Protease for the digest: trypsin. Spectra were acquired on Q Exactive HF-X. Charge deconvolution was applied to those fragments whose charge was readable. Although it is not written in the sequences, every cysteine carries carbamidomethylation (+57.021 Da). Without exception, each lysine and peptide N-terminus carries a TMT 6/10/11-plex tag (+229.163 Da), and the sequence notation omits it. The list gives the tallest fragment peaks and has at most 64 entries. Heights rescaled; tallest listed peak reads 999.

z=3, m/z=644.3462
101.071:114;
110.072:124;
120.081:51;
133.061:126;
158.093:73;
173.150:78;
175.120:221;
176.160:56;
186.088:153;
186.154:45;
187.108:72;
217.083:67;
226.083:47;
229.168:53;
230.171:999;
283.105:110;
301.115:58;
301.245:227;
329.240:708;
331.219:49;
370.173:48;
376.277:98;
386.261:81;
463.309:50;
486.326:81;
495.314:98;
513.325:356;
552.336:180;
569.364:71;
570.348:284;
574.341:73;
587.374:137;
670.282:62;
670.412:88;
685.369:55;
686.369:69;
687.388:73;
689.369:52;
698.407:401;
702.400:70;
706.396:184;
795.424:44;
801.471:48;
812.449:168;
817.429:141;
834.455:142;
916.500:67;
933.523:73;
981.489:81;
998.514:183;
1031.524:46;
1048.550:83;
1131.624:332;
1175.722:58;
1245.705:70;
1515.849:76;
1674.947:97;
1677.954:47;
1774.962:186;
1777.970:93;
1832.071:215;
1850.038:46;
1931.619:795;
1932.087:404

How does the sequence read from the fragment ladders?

A precursor at m/z 644.3462 with charge 3+ means a neutral mass of 1930.017 Da.

y ladder, read from the C-terminal end, beginning with water plus a proton (19.018):
y1 133.061: +114.043 = N
y 706.396: +573.335 = a gap, not read here
y 834.455: +128.059 = Q
y 933.523: +99.068 = V
y 1048.550: +115.027 = D
The gap from the last y ion to the whole peptide (MH+) is 882.47, which corresponds to a gap, not read here

In the b series, reading runs from the N-terminus and begins at a proton (1.007):
b1 329.240: +328.233 = V with the terminal +229.16
b3 513.325: +184.085 = tentatively P + S, order unknown
b4 570.348: +57.023 = G
b5 698.407: +128.059 = Q
b6 812.449: +114.042 = N
b 998.514: +186.065 = tentatively W, or A + D, or E + G, order unknown

The complement of y 1048.550 lies 71.03 from b 812.449: A

These steps get as far as V[gap 184.085]GQNADVQ[gap 573.335]N, leaving the gaps open.

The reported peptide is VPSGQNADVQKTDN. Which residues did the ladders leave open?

184.085: PS, 184.085 by calculation
573.335: K[TMT6plex]TD, 573.333 by calculation
Peptide mass: 1930.016 Da (calculated).

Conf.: confident, 99%
Peak labels:
101.07	imm Q
133.06	y1
230.17	whole tag
301.12	int. NAD
301.25	a1
329.24	b1
370.17	int. PSGQ
495.31	b3-H2O
513.33	b3
552.34	b4-H2O
569.36	int. QKT-H2O
570.35	b4
574.34	int. KTD
587.37	int. QKT
670.41	a5
689.37	y4-NH3
698.41	b5
702.40	int. QKTD
706.40	y4
795.42	b6-NH3
812.45	b6
817.43	y5-NH3
834.46	y5
916.50	y6-NH3
933.52	y6
981.49	b8-NH3
998.51	b8
1031.52	y7-NH3
1048.55	y7